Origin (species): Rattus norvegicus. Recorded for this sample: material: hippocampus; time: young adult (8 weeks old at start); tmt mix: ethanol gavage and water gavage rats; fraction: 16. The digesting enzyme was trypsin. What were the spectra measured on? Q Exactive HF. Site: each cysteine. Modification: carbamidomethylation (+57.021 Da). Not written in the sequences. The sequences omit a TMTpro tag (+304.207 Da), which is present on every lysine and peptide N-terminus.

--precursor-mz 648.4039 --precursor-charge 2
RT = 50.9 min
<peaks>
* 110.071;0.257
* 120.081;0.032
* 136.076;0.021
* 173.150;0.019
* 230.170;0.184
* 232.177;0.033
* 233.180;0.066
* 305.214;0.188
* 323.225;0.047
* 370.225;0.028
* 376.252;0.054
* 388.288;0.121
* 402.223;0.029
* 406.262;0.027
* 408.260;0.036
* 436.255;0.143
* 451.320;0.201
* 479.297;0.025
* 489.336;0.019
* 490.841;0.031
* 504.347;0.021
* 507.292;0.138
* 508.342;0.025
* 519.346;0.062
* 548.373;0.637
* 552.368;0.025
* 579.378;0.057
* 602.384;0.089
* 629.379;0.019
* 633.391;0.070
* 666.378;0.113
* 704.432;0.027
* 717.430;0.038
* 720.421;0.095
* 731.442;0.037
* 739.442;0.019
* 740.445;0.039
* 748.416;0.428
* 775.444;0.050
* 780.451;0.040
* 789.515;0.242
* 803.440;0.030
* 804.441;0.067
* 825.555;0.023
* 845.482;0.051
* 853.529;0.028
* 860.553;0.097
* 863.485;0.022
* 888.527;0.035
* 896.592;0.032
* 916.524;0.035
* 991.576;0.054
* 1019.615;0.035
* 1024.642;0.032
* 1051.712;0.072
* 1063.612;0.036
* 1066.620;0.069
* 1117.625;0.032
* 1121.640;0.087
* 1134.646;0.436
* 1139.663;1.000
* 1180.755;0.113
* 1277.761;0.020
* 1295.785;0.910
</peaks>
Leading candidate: MAPIAGK (prob. 0.80); alternatively MAIPAGK (prob. 0.10)
More than one peptide fits the precursor and some of the fragments.
Annotated peaks under the best match: 305.214 whole tag; 408.260 a1; 436.255 b1; 451.320 y1; 479.297 a2; 507.292 b2; 508.342 y2; 579.378 y3; 717.430 b4; 789.515 y5; 845.482 b6; 860.553 y6
Further peaks fit a co-eluting peptide: TIM[Oxidation]HLMINNTK, 3+, precursor 647.37. Ions: 519.346 b2; 552.368 y2; 666.378 b3; 780.451 y4; 803.440 b4; 916.524 b5